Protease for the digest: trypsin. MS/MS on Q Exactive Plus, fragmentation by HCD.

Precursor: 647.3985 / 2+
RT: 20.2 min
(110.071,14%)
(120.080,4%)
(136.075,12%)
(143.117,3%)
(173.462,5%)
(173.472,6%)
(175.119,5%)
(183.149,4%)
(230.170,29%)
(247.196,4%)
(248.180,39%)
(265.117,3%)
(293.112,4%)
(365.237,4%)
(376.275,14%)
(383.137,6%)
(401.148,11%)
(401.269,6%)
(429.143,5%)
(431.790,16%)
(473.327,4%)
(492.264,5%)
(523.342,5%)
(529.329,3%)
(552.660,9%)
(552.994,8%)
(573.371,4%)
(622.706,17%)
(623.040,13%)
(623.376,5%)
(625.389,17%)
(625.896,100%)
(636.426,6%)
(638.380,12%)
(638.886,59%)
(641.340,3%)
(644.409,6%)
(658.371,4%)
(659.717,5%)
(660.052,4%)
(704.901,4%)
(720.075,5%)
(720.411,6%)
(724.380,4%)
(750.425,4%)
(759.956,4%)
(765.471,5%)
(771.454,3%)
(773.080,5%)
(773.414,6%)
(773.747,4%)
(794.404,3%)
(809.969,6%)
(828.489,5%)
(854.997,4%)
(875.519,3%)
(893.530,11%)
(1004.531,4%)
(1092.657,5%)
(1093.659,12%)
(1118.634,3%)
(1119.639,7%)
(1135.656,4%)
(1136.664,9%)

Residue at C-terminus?
It is lysine (K).

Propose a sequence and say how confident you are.
[TMT6plex]-DLAEIFK[TMT6plex]
Match confidence: very likely, 85%
Also possible: something unlisted - long shot, 15%

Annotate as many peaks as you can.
[(120.08, "immonium F"), (230.17, "tag ion"), (376.28, "y1"), (523.34, "y2"), (529.33, "b3"), (636.43, "y3"), (638.38, "precursor-H2O^2+"), (638.89, "precursor-NH3^2+"), (658.37, "b4"), (765.47, "y4"), (771.45, "b5")]

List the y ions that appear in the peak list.
y1, y2, y3 and y4.

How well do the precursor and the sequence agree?
The deviation from the calculated m/z of 647.3946 is +6.1 ppm.

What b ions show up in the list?
b3, b4 and b5.